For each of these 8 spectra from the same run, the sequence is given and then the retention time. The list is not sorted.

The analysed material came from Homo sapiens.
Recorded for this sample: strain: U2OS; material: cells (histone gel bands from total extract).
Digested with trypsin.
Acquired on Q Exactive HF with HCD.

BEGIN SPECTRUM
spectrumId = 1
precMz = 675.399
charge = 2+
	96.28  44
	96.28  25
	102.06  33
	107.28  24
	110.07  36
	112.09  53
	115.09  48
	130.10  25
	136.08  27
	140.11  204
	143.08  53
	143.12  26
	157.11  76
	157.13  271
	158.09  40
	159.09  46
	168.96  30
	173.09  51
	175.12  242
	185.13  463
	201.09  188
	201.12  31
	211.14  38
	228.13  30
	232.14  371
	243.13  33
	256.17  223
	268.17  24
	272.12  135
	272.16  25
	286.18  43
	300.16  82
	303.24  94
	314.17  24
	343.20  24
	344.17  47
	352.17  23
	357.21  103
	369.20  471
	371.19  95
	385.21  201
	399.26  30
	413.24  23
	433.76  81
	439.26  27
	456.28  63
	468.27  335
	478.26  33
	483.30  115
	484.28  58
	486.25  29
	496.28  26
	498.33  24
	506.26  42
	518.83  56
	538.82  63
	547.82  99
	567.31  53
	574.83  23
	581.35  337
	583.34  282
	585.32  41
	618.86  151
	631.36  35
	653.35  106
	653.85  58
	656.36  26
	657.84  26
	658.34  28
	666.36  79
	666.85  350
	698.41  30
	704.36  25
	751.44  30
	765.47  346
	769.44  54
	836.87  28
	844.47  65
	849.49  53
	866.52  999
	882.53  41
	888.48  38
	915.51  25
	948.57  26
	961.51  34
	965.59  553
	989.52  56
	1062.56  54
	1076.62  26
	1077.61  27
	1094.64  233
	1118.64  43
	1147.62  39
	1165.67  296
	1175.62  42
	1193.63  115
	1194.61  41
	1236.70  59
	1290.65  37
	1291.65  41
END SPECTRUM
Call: LAAEVTK(+56.03)LVHGR
Confidence: good
Not ruled out: -
Interpreted peaks:
| m/z | ion |
|---|---|
| 175.12 | y1 |
| 232.14 | y2 |
| 369.20 | y3 |
| 468.27 | y4 |
| 581.35 | y5 |
| 765.47 | y6 |
| 866.52 | y7 |
| 433.76 | y7++ |
| 965.59 | y8 |
| 483.30 | y8++ |
| 1094.64 | y9 |
| 547.82 | y9++ |
| 1165.67 | y10 |
| 583.34 | y10++ |
| 1236.70 | y11 |
| 618.86 | y11++ |
| 185.13 | b2 |
| 256.17 | b3 |
| 385.21 | b4 |
| 484.28 | b5 |
| 585.32 | b6 |
| 769.44 | b7 |
| 882.53 | b8 |
| 157.11 | y1-H2O |
| 158.09 | y1-NH3 |
| 352.17 | y3-NH3 |
| 849.49 | y7-NH3 |
| 948.57 | y8-NH3 |
| 1076.62 | y9-H2O |
| 1077.61 | y9-NH3 |
| 538.82 | y9-H2O++ |
| 567.31 | b6-H2O |
| 751.44 | b7-H2O |
| 157.13 | a2 |
| 357.21 | a4 |
| 456.28 | a5 |
| 115.09 | internal-AA-CO |
| 143.08 | internal-AA |
| 173.09 | internal-AE-CO |
| 201.09 | internal-AE |
| 201.12 | internal-VT |
| 268.17 | internal-TK(+56.03)-H2O |
| 272.12 | internal-AAE |
| 286.18 | internal-TK(+56.03) |
| 300.16 | internal-AEV |
| 371.19 | internal-AAEV |
| 399.26 | internal-TK(+56.03)L |
| 498.33 | internal-VTK(+56.03)L |
| 102.06 | Imm-E |
| 110.07 | Imm-H |
| 112.09 | Imm-R-NH3 |
Eluted at 49.7 min

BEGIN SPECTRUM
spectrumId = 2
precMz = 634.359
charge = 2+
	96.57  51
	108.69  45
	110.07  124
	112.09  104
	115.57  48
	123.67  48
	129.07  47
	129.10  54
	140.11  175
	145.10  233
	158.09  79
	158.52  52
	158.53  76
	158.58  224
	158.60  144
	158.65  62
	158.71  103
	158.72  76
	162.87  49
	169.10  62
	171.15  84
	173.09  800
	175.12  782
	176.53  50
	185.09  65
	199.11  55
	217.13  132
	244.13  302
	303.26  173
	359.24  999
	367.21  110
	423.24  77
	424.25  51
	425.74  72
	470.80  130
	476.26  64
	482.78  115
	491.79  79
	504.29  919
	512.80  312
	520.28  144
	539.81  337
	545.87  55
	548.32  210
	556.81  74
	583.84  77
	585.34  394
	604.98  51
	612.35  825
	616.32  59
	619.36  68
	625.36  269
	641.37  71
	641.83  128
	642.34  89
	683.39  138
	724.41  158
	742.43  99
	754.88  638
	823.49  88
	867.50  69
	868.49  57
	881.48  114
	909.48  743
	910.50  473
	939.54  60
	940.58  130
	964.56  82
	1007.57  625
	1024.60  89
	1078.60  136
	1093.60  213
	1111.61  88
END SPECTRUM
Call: TAAPSVRPEK(+56.03)R
Confidence: good
Not ruled out: -
Interpreted peaks:
| m/z | ion |
|---|---|
| 175.12 | y1 |
| 359.24 | y2 |
| 585.34 | y4 |
| 1024.60 | y8 |
| 512.80 | y8++ |
| 548.32 | y9++ |
| 583.84 | y10++ |
| 173.09 | b2 |
| 244.13 | b3 |
| 683.39 | b7 |
| 909.48 | b9 |
| 1093.60 | b10 |
| 158.09 | y1-NH3 |
| 724.41 | y5-NH3 |
| 823.49 | y6-NH3 |
| 1007.57 | y8-NH3 |
| 504.29 | y8-NH3++ |
| 1078.60 | y9-NH3 |
| 539.81 | y9-NH3++ |
| 145.10 | a2 |
| 881.48 | a9 |
| 625.36 | prec-H2O++ |
| 169.10 | internal-AP |
| 185.09 | internal-PS |
| 112.09 | Imm-R-NH3 |
Eluted at 34.0 min

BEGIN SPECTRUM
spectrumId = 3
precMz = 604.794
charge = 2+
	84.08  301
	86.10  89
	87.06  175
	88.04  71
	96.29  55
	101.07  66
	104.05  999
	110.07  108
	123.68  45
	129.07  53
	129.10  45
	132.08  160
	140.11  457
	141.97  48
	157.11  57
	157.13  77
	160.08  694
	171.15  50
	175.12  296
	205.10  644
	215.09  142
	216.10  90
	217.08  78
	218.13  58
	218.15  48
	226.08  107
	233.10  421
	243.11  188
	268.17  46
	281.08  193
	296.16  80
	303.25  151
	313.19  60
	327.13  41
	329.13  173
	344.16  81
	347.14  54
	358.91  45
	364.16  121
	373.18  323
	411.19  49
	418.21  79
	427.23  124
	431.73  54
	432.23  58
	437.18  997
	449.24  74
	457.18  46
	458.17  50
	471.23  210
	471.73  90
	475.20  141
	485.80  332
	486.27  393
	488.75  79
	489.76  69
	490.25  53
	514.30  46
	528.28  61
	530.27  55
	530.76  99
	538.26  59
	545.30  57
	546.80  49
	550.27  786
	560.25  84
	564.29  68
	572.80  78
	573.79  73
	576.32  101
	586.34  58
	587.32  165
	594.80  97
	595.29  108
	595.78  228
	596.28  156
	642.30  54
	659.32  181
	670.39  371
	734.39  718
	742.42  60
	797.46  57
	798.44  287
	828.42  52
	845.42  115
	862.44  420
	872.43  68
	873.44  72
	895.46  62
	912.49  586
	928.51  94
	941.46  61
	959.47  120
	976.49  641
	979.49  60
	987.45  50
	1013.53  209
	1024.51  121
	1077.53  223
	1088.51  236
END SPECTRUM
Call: MTNQK(+56.03)IRM(+15.99)D
Confidence: good
Not ruled out: -
Interpreted peaks:
| m/z | ion |
|---|---|
| 281.08 | y2 |
| 437.18 | y3 |
| 550.27 | y4 |
| 734.39 | y5 |
| 862.44 | y6 |
| 431.73 | y6++ |
| 976.49 | y7 |
| 488.75 | y7++ |
| 1077.53 | y8 |
| 233.10 | b2 |
| 347.14 | b3 |
| 475.20 | b4 |
| 659.32 | b5 |
| 928.51 | b7 |
| 538.26 | b8++ |
| 217.08 | y2-CH4SO |
| 373.18 | y3-CH4SO |
| 486.27 | y4-CH4SO |
| 670.39 | y5-CH4SO |
| 798.44 | y6-CH4SO |
| 845.42 | y6-NH3 |
| 912.49 | y7-CH4SO |
| 959.47 | y7-NH3 |
| 1013.53 | y8-CH4SO |
| 530.27 | y8-H2O++ |
| 530.76 | y8-NH3++ |
| 215.09 | b2-H2O |
| 329.13 | b3-H2O |
| 457.18 | b4-H2O |
| 458.17 | b4-NH3 |
| 642.30 | b5-NH3 |
| 205.10 | a2 |
| 595.78 | prec-H2O++ |
| 596.28 | prec-NH3++ |
| 216.10 | internal-TN |
| 243.11 | internal-NQ |
| 313.19 | internal-QK(+56.03) |
| 344.16 | internal-TNQ |
| 427.23 | internal-NQK(+56.03) |
| 528.28 | internal-TNQK(+56.03) |
| 86.10 | Imm-L/I |
| 87.06 | Imm-N |
| 88.04 | Imm-D |
| 101.07 | Imm-Q |
| 104.05 | Imm-M |
Eluted at 34.1 min

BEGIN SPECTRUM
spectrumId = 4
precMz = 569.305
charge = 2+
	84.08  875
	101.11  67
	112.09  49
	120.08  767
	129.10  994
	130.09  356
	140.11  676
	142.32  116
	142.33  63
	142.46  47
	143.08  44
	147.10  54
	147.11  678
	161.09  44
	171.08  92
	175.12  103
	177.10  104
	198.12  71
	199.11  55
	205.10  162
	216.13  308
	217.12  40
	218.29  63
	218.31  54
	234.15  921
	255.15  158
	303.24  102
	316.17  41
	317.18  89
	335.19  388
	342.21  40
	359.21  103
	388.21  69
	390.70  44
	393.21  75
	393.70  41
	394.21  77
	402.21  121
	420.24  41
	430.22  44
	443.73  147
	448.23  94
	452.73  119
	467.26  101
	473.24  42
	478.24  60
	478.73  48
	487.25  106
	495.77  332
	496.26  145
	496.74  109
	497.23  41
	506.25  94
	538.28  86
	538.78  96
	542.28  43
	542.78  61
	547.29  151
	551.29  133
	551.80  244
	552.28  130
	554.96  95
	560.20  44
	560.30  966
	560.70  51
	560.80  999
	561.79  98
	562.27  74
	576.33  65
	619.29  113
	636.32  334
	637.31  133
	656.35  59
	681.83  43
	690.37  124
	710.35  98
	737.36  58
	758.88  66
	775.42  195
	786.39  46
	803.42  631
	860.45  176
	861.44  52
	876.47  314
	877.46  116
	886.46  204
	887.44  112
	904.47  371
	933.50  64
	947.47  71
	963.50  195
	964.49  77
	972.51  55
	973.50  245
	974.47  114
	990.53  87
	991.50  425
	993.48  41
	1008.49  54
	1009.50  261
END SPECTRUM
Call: FGSRNGK(+56.03)TSK
Confidence: good
Not ruled out: -
Interpreted peaks:
| m/z | ion |
|---|---|
| 147.11 | y1 |
| 234.15 | y2 |
| 335.19 | y3 |
| 576.33 | y5 |
| 690.37 | y6 |
| 933.50 | y8 |
| 467.26 | y8++ |
| 990.53 | y9 |
| 495.77 | y9++ |
| 205.10 | b2 |
| 448.23 | b4 |
| 562.27 | b5 |
| 619.29 | b6 |
| 803.42 | b7 |
| 402.21 | b7++ |
| 904.47 | b8 |
| 452.73 | b8++ |
| 991.50 | b9 |
| 496.26 | b9++ |
| 129.10 | y1-H2O |
| 130.09 | y1-NH3 |
| 216.13 | y2-H2O |
| 217.12 | y2-NH3 |
| 317.18 | y3-H2O |
| 972.51 | y9-H2O |
| 430.22 | b4-H2O |
| 786.39 | b7-NH3 |
| 393.21 | b7-H2O++ |
| 393.70 | b7-NH3++ |
| 886.46 | b8-H2O |
| 887.44 | b8-NH3 |
| 443.73 | b8-H2O++ |
| 973.50 | b9-H2O |
| 974.47 | b9-NH3 |
| 487.25 | b9-H2O++ |
| 177.10 | a2 |
| 420.24 | a4 |
| 775.42 | a7 |
| 876.47 | a8 |
| 963.50 | a9 |
| 560.30 | prec-H2O++ |
| 560.80 | prec-NH3++ |
| 84.08 | Imm-K-NH3 |
| 101.11 | Imm-K |
| 112.09 | Imm-R-NH3 |
| 120.08 | Imm-F |
Eluted at 27.8 min

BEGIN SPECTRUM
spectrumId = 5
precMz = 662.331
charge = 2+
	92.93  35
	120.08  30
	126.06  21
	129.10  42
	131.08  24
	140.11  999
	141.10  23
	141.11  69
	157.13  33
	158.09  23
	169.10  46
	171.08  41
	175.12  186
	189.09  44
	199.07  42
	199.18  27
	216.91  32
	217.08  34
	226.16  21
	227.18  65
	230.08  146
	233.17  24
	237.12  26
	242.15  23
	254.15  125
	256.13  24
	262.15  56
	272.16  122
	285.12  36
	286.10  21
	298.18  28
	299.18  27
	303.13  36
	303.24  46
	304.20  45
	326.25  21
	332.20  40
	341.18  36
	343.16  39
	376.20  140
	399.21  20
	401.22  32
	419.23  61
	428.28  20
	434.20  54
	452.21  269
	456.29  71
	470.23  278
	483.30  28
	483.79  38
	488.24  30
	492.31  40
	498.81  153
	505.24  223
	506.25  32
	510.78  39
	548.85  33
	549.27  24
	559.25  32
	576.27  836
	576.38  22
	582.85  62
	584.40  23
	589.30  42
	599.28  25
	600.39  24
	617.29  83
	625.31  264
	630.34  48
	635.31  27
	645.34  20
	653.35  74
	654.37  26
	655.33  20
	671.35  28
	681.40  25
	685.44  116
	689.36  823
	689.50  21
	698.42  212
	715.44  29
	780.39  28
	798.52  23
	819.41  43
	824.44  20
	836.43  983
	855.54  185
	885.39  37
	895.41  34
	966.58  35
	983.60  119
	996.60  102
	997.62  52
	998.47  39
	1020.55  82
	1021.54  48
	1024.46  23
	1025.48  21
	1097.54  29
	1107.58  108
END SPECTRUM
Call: ESSK(+56.03)FIAENSR
Confidence: good
Not ruled out: -
Interpreted peaks:
| m/z | ion |
|---|---|
| 175.12 | y1 |
| 262.15 | y2 |
| 376.20 | y3 |
| 505.24 | y4 |
| 576.27 | y5 |
| 689.36 | y6 |
| 836.43 | y7 |
| 1020.55 | y8 |
| 510.78 | y8++ |
| 1107.58 | y9 |
| 217.08 | b2 |
| 488.24 | b4 |
| 635.31 | b5 |
| 158.09 | y1-NH3 |
| 559.25 | y5-NH3 |
| 671.35 | y6-H2O |
| 589.30 | y10-NH3++ |
| 199.07 | b2-H2O |
| 286.10 | b3-H2O |
| 470.23 | b4-H2O |
| 617.29 | b5-H2O |
| 189.09 | a2 |
| 254.15 | internal-SK(+56.03)-H2O |
| 272.16 | internal-SK(+56.03) |
| 304.20 | internal-K(+56.03)F-CO |
| 332.20 | internal-K(+56.03)F |
| 401.22 | internal-SK(+56.03)F-H2O |
| 419.23 | internal-SK(+56.03)F |
| 120.08 | Imm-F |
Eluted at 41.5 min

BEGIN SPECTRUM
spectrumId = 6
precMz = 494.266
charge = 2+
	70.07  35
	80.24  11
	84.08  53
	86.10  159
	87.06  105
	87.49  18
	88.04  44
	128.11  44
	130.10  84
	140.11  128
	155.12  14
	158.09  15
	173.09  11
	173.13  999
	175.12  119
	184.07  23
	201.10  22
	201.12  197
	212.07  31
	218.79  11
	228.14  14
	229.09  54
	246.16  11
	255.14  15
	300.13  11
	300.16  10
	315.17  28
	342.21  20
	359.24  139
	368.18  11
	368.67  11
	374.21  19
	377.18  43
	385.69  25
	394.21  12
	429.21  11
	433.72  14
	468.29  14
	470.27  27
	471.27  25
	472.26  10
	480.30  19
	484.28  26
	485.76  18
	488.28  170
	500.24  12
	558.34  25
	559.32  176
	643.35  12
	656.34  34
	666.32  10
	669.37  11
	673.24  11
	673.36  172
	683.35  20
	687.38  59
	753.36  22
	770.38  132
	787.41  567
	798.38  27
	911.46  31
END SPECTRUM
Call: SINNAEK(+56.03)R
Confidence: good
Not ruled out: -
Interpreted peaks:
| m/z | ion |
|---|---|
| 175.12 | y1 |
| 359.24 | y2 |
| 488.28 | y3 |
| 559.32 | y4 |
| 673.36 | y5 |
| 787.41 | y6 |
| 394.21 | y6++ |
| 201.12 | b2 |
| 315.17 | b3 |
| 429.21 | b4 |
| 500.24 | b5 |
| 158.09 | y1-NH3 |
| 342.21 | y2-NH3 |
| 470.27 | y3-H2O |
| 656.34 | y5-NH3 |
| 770.38 | y6-NH3 |
| 385.69 | y6-NH3++ |
| 173.13 | a2 |
| 201.10 | internal-NN-CO |
| 228.14 | internal-IN |
| 229.09 | internal-NN |
| 86.10 | Imm-L/I |
| 87.06 | Imm-N |
Eluted at 29.5 min

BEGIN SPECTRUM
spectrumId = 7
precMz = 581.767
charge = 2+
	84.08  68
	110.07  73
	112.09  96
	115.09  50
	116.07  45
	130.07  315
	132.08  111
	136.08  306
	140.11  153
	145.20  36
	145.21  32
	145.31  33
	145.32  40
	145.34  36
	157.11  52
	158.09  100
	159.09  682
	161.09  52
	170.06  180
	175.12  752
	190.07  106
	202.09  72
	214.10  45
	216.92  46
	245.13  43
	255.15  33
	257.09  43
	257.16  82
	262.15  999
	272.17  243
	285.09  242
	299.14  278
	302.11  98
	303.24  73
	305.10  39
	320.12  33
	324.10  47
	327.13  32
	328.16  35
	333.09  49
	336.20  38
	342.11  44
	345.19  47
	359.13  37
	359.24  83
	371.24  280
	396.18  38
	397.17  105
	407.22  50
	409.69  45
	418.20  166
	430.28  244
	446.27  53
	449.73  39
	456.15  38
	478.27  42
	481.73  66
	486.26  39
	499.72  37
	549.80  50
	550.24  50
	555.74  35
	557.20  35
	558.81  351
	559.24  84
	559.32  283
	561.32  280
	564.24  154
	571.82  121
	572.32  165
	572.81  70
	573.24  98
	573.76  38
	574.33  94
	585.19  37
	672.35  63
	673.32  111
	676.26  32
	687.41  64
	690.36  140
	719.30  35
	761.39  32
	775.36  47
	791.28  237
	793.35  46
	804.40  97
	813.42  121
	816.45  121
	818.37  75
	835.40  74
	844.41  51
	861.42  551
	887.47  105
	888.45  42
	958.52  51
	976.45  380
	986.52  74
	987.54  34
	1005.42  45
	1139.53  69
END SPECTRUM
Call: WDGNEMAK(+56.03)R
Confidence: good
Not ruled out: -
Interpreted peaks:
| m/z | ion |
|---|---|
| 175.12 | y1 |
| 359.24 | y2 |
| 430.28 | y3 |
| 561.32 | y4 |
| 690.36 | y5 |
| 804.40 | y6 |
| 861.42 | y7 |
| 976.45 | y8 |
| 302.11 | b2 |
| 359.13 | b3 |
| 157.11 | y1-H2O |
| 158.09 | y1-NH3 |
| 672.35 | y5-H2O |
| 456.15 | b4-NH3 |
| 585.19 | b5-NH3 |
| 112.09 | Imm-R-NH3 |
| 159.09 | Imm-W |
Eluted at 40.6 min

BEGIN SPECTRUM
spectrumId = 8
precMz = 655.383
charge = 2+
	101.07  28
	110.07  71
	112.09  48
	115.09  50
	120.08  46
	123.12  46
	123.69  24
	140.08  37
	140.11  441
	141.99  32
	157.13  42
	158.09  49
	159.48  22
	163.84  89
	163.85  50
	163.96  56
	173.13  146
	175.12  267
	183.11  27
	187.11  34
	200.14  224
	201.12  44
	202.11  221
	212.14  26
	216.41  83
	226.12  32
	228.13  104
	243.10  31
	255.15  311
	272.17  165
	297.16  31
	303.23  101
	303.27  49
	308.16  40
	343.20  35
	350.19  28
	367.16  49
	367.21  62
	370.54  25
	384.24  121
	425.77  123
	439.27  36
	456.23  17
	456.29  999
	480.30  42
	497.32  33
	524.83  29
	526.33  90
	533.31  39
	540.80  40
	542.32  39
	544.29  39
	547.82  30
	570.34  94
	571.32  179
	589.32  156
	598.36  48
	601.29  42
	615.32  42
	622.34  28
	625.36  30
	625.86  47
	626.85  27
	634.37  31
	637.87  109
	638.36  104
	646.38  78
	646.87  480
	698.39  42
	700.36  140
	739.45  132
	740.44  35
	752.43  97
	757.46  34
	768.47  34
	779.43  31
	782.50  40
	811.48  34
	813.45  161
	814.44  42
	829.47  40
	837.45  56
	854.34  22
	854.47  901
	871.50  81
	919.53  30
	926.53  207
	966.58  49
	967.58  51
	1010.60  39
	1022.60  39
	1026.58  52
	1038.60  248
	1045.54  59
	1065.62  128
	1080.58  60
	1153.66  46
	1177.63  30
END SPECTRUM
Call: NIRLIEDK(+56.03)PR
Confidence: good
Not ruled out: -
Interpreted peaks:
| m/z | ion |
|---|---|
| 175.12 | y1 |
| 272.17 | y2 |
| 456.29 | y3 |
| 571.32 | y4 |
| 700.36 | y5 |
| 813.45 | y6 |
| 926.53 | y7 |
| 598.36 | y9++ |
| 228.13 | b2 |
| 384.24 | b3 |
| 497.32 | b4 |
| 739.45 | b6 |
| 854.47 | b7 |
| 1038.60 | b8 |
| 158.09 | y1-NH3 |
| 255.15 | y2-NH3 |
| 439.27 | y3-NH3 |
| 533.31 | y8-NH3++ |
| 367.21 | b3-NH3 |
| 480.30 | b4-NH3 |
| 837.45 | b7-NH3 |
| 200.14 | a2 |
| 1010.60 | a8 |
| 646.38 | prec-H2O++ |
| 646.87 | prec-NH3++ |
| 112.09 | Imm-R-NH3 |
Eluted at 47.4 min